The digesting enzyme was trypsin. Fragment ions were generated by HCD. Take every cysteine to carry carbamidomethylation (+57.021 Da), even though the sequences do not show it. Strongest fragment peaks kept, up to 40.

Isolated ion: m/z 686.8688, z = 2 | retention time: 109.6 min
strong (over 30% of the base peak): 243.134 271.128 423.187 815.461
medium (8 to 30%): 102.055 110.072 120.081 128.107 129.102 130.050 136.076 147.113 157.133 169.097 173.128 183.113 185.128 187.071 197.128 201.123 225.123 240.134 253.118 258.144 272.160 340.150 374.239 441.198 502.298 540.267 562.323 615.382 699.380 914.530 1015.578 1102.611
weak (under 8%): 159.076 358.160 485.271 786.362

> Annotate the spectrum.
147.113  y1 +K
374.239  y3 +NL
502.298  y4 +Q
615.382  y5 +L
815.461  y7 +EA
914.530  y8 +V
1015.578  y9 +T
1102.611  y10 +S
271.128  b2 +(ac)-DL
358.160  b3 +S
129.102  y1-H2O
485.271  y4-NH3
253.118  b2-H2O
340.150  b3-H2O
441.198  b4-H2O
540.267  b5-H2O
130.050  a1
243.134  a2
157.133  internal AL-CO
173.128  internal LS-CO
183.113  internal LS-H2O
185.128  internal AL
201.123  internal LS
102.055  imm E

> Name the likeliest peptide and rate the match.
#1 (ac)-DLSTVEALQNLK [99%]

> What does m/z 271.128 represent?
The peak at m/z 271.128 belongs to b2, i.e. the first 2 residues (DL), charge 1+.

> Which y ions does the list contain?
y1, y3, y4, y5, y7, y8, y9 and y10.

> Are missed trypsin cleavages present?
No missed sites.